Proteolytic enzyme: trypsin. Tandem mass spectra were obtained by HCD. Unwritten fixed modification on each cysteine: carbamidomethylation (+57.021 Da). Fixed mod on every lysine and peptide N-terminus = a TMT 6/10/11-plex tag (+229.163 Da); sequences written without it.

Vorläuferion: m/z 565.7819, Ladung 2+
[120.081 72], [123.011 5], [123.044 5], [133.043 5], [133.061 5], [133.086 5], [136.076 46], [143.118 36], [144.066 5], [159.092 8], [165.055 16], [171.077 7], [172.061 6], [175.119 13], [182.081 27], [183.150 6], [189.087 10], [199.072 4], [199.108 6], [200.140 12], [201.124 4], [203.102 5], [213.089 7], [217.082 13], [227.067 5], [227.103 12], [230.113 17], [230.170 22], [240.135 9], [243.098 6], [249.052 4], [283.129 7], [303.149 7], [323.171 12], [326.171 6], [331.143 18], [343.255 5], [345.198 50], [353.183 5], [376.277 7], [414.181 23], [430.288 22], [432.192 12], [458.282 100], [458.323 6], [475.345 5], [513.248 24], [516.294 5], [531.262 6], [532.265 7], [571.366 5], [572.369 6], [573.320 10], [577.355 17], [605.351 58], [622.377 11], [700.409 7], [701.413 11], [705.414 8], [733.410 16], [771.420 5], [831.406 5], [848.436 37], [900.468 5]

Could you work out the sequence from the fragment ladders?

The neutral mass calculated from the precursor m/z 565.7819 and charge 2+ is 1129.549 Da.

b series, reading in from the N-terminus, initial value a proton (1.007):
b1 345.198: +344.191 = D with the terminal +229.16
b2 458.282: +113.084 = L/I
b3 605.351: +147.069 = F
b4 733.410: +128.059 = Q
b5 848.436: +115.026 = D
From the last b ion up to MH+ less water: 264.11 = tentatively T + Y, order unknown

What the steps support is DLFQD[264.11]; they leave the rest open. Any L could be I.

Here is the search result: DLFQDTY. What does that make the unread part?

264.11: TY, 264.111 by calculation
Its calculated mass is 1129.549 Da, and the precursor gives 1129.549.

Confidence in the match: almost certain
Explained peaks:
182.081,y1 +Y
283.129,y2 +T
345.198,b1 +D
458.282,b2 +L
605.351,b3 +F
733.410,b4 +Q
848.436,b5 +D
831.406,b5-NH3
430.288,a2
577.355,a3
705.414,a4
189.087,int. DT-CO
199.072,int. DT-H2O
217.082,int. DT
120.081,immonium F
136.076,immonium Y
230.170,intact tag